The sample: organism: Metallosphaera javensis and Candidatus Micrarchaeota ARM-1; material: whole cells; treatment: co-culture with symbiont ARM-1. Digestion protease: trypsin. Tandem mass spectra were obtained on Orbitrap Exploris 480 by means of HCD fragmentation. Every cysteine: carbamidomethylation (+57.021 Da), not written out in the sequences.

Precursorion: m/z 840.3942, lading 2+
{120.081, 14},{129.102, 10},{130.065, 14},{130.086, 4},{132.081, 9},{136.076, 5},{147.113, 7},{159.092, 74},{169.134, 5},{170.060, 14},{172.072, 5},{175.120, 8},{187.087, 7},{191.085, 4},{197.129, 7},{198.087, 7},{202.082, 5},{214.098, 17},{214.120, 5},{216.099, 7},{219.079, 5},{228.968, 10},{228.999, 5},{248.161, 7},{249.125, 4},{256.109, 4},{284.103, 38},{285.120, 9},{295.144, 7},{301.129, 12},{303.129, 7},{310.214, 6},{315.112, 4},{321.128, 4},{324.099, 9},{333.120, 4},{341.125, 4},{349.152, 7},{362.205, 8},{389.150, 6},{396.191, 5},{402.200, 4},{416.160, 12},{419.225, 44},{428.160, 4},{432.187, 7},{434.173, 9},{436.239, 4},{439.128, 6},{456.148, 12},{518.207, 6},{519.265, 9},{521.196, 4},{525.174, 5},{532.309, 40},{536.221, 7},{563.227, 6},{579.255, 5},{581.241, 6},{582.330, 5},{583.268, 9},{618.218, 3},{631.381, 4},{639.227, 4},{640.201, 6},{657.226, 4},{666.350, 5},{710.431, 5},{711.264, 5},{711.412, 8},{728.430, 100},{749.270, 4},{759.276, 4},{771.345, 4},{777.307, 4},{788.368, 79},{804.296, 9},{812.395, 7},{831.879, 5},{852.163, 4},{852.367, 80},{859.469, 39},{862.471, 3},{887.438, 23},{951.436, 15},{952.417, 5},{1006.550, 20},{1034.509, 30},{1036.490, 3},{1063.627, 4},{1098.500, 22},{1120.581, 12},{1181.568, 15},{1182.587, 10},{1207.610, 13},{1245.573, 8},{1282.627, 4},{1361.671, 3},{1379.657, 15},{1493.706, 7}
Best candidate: WNGDSNFMPVIGNTK - almost certain, 99%
Molecular formula: C74H110N20O23S | Error: -2.1 ppm | Explained intensity: 47% | Cleavages seen: 13 of 14 | Order not shown by the fragments: G3-D4
Assignments: 728.430 = y7, 159.092 = imm W, 419.225 = y4, 532.309 = y5, 859.469 = y8, 284.103 = b2-NH3, 1006.550 = y9, 1379.657 = y13, 120.081 = imm F, 1207.610 = y11, 456.148 = b4-NH3, 1120.581 = y10, 301.129 = b2, 129.102 = y1-H2O, 804.296 = b7-NH3, 711.412 = y7-NH3, 362.205 = y3, 349.152 = int(SNF), 248.161 = y2, 197.129 = int(PV), 1493.706 = y14, 198.087 = int(NT-H2O), 216.099 = int(NT), 147.113 = y1, 310.214 = int(PVI), 169.134 = int(PV-CO), 831.879 = precursor-NH3^2+, 172.072 = int(NG), 202.082 = int(SN), 402.200 = y4-NH3, 130.086 = y1-NH3, 657.226 = b6-NH3, 631.381 = y6, 341.125 = b3-NH3
Apparently also in the isolation window: MSNTFFVPGDM[+15.9949]NFR/2 at m/z 839.87, with 175.120 = y1, 219.079 = b2, 333.120 = b3, 434.173 = b4, 581.241 = b5, 583.268 = y4, 852.367 = y7, 951.436 = y8, 1098.500 = y9, 1245.573 = y10